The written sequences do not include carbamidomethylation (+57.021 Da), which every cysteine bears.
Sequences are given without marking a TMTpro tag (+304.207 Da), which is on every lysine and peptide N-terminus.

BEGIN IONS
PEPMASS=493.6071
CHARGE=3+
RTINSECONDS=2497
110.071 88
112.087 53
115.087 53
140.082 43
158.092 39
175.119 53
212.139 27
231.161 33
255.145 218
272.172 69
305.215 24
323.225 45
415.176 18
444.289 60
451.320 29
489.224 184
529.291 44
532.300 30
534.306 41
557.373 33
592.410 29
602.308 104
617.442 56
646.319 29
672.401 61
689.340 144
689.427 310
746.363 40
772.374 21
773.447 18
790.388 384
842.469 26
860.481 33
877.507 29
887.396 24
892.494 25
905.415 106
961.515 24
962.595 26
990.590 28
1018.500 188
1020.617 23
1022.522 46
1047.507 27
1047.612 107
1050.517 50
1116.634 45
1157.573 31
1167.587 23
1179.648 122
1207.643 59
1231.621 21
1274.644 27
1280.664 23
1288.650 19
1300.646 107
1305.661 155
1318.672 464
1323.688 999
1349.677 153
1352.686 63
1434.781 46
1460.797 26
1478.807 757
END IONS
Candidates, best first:
  RLDTSLGCPR (near certain)
Formula: C55[13C]7H108N18[15N]2O19S; Monoisotopic mass: 1477.7996 Da; Matched intensity: 52%; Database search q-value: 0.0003; Species: Rattus norvegicus; Neutral mass: 1477.799 Da; Order taken from the database: none
Fragment matches:
112.087	imm R-NH3
158.092	y(1)-NH3
175.119	y(1)
231.161	b(1)^2
255.145	y(2)-NH3
272.172	y(2)
305.215	intact tag
415.176	y(3)-NH3
489.224	y(4)
557.373	b(2)-NH3
602.308	y(5)
672.401	b(3)-NH3
689.340	y(6)
689.427	b(3)
772.374	y(7)-H2O
773.447	b(4)-NH3
790.388	y(7)
860.481	b(5)-NH3
877.507	b(5)
887.396	y(8)-H2O
905.415	y(8)
962.595	a(6)
990.590	b(6)
1018.500	y(9)
1047.612	b(7)
1179.648	a(8)
1207.643	b(8)
1478.807	p

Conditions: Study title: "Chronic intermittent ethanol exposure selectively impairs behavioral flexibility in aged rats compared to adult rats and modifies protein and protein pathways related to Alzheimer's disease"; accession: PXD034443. The sample under study is from Rattus norvegicus. Protease used: trypsin. The measurements were made on Q Exactive HF.